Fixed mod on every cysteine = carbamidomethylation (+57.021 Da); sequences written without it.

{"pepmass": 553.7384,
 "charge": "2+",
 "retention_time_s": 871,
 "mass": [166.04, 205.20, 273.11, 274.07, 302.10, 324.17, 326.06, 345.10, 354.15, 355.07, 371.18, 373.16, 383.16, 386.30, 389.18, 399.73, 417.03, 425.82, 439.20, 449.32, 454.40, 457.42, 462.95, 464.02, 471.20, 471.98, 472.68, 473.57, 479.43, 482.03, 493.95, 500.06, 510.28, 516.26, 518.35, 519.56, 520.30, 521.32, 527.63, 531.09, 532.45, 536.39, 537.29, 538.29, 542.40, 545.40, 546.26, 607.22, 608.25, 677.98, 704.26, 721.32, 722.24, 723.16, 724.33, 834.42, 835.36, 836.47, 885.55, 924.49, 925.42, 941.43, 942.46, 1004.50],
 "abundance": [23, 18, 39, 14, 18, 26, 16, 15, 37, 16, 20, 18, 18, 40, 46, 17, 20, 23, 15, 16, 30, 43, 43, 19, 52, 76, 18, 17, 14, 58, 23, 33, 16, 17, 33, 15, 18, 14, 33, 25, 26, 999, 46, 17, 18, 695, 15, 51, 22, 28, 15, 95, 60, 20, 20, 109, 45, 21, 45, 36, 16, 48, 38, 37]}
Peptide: SGQLNSHGCF
ID confidence: 99%
Modifications: only the fixed ones; Elemental formula: C45H67N15O16S; Error: +1.0 ppm; Intensity explained: 15%; Bond coverage: 4 of 9; Observed mass: 1105.462 Da; Order not shown by the fragments: S1-Q3, S6-C9
Ion assignments: 166.04 = y1, 273.11 = b3, 386.30 = b4, 607.22 = y5, 608.25 = y5 iso1, 721.32 = y6, 834.42 = y7, 835.36 = y7 iso1, 924.49 = b9-NH3, 925.42 = b9-NH3 iso1, 941.43 = b9

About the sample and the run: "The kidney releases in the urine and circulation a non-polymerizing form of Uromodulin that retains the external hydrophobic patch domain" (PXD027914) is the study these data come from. This sample is of Homo sapiens origin. Conditions of this sample: method: Orbitrap Fusion Lumos, chymotrypsin digest, CID. For digestion, chymotrypsin was used. Precursor fragmentation: CID. Fragment tolerance: 0.5 m/z.